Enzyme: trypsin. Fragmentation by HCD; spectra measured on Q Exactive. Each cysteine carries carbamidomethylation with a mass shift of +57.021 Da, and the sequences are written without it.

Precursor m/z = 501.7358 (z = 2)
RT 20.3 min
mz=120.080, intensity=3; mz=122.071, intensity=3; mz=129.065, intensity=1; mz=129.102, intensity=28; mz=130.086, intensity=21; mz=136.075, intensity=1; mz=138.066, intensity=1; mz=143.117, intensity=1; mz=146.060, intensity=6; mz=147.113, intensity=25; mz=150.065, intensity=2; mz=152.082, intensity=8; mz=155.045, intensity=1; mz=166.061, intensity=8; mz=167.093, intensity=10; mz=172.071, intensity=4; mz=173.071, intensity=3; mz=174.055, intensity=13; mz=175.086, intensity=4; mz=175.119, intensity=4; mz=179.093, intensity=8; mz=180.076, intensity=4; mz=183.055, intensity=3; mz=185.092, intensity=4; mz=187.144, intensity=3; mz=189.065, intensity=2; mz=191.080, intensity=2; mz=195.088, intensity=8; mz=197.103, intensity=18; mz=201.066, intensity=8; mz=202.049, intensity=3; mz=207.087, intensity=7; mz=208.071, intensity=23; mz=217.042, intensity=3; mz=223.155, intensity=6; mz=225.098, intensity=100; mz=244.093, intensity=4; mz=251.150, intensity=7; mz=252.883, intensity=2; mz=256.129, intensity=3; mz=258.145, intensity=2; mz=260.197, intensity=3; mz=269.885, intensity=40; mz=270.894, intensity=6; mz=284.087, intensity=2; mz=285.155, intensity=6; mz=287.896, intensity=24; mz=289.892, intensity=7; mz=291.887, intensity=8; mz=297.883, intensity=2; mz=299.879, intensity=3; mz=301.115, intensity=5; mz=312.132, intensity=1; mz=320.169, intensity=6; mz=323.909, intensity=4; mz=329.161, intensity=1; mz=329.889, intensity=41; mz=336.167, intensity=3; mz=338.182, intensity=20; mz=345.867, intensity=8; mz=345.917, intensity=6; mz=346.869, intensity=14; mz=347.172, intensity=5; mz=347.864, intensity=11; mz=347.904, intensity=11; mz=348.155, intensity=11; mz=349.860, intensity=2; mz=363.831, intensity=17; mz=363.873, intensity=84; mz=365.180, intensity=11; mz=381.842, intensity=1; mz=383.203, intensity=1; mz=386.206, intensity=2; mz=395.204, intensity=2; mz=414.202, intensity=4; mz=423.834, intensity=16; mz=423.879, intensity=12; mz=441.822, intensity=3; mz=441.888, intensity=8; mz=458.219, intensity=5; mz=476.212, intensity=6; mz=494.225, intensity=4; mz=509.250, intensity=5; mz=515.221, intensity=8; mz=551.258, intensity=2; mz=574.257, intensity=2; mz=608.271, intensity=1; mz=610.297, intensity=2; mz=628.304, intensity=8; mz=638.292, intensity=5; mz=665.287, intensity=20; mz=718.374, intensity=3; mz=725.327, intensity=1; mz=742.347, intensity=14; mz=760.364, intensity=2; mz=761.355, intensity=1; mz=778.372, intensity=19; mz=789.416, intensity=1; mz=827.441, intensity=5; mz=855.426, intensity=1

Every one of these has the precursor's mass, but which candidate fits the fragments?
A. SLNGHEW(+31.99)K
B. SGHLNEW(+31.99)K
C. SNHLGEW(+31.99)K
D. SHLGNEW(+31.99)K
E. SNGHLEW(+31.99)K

Candidate D. The matched b and y ions number 6 for A, 8 for B, 6 for C, 12 for D and 6 for E.

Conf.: 90%
Matched peaks: [(147.113, "y1"), (365.180, "y2"), (494.225, "y3"), (608.271, "y4"), (665.287, "y5"), (778.372, "y6"), (458.219, "y7^2"), (225.098, "b2"), (338.182, "b3"), (395.204, "b4"), (509.250, "b5"), (638.292, "b6"), (129.102, "y1-H2O"), (130.086, "y1-NH3"), (347.172, "y2-H2O"), (348.155, "y2-NH3"), (476.212, "y3-H2O"), (760.364, "y6-H2O"), (207.087, "b2-H2O"), (320.169, "b3-H2O"), (197.103, "a2"), (610.297, "a6"), (285.155, "int LGN"), (301.115, "int GNE")]